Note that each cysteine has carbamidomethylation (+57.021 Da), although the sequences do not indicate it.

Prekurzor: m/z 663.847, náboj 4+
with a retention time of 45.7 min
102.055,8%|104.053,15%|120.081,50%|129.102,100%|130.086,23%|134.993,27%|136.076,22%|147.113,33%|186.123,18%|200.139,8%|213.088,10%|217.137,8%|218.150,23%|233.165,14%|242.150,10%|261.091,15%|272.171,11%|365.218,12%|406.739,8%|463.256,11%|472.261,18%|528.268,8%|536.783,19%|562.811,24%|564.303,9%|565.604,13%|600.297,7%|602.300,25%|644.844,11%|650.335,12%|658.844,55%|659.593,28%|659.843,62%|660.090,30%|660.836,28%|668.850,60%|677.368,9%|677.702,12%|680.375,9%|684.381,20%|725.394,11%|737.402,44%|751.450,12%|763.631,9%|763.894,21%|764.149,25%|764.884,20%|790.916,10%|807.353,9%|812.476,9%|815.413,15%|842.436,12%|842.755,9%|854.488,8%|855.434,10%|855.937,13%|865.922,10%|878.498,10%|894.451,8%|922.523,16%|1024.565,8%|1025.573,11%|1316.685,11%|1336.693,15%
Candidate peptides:
* KLNRGDKMEMLPDTTGKGALMFAK, secure
Mods: none
Elemental formula: C114H194N32O34S3
Intensity explained: 73%
Bonds covered: 15 of 23
Taxon: Homo sapiens
Observed mass: 2651.359 Da
Order not shown by the fragments: K1-D6, P12-D13, A19-M21
Peak identities:
147.113: y1
218.150: y2
365.218: y3
680.375: y6
737.402: y7
922.523: y9
562.811: y11²⁺
1336.693: y13
668.850: y13²⁺
725.394: y14²⁺
790.916: y15²⁺
855.434: y16²⁺
684.381: b6
812.476: b7
406.739: b7²⁺
472.261: b8²⁺
536.783: b9²⁺
602.300: b10²⁺
1316.685: b11
658.844: b11²⁺
764.884: b13²⁺
815.413: b14²⁺
865.922: b15²⁺
894.451: b16²⁺
129.102: y1-H2O
130.086: y1-NH3
200.139: y2-H2O
659.843: y13-H2O²⁺
463.256: b8-H2O²⁺
528.268: b9-NH3²⁺
650.335: b11-NH3²⁺
659.593: precursor-NH3⁴⁺
186.123: int GK
213.088: int PD
242.150: int GAL
261.091: int ME
600.297: int PDTTGK
102.055: imm(E)
104.053: imm(M)
120.081: imm(F)
855.937: y16²⁺ 13C

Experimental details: Organism(s): Homo sapiens. Experimental condition: run type: fraction series; material: ureter tissue; clinical group: healthy; extract: whole tissue protein extract, OFFGel isoelectric focusing prefractionation, tryptic digest; method: Q Exactive, 120 min reversed-phase gradient, DDA; fraction: OFFGel fraction 3. The protease here was trypsin. Fragmentation = HCD.